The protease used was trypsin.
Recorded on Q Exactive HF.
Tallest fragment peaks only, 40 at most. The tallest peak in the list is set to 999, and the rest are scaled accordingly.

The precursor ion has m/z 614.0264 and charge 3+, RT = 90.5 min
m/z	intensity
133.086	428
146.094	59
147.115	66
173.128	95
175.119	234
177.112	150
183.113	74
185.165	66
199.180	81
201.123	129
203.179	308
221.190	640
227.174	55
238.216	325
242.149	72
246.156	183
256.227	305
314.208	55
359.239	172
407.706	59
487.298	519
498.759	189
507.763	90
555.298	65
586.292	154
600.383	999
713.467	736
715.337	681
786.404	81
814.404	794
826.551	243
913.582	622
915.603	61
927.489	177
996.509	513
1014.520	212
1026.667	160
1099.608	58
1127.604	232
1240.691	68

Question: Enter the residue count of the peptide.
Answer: The peptide has 16 residues.

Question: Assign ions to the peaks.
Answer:
175.119 y1 +R
246.156 y2 +A
359.239 y3 +L
487.298 y4 +Q
600.383 y5 +L
713.467 y6 +L
826.551 y7 +L
913.582 y8 +S
1026.667 y9 +L
586.292 b5
715.337 b6 +E
814.404 b7 +V
407.706 b7(2+)
927.489 b8 +L
1014.520 b9 +S
507.763 b9(2+)
1127.604 b10 +L
1240.691 b11 +L
996.509 b9-H2O
498.759 b9-H2O(2+)
555.298 b10-H2O(2+)
1099.608 a10
173.128 internal VT-CO
183.113 internal VT-H2O
199.180 internal LL-CO
201.123 internal VT
227.174 internal LL
242.149 internal LQ
314.208 internal LSL

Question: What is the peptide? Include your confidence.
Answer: NRVTDEVLSLLLQLAR
Confidence: confident
Alternative assignments: none found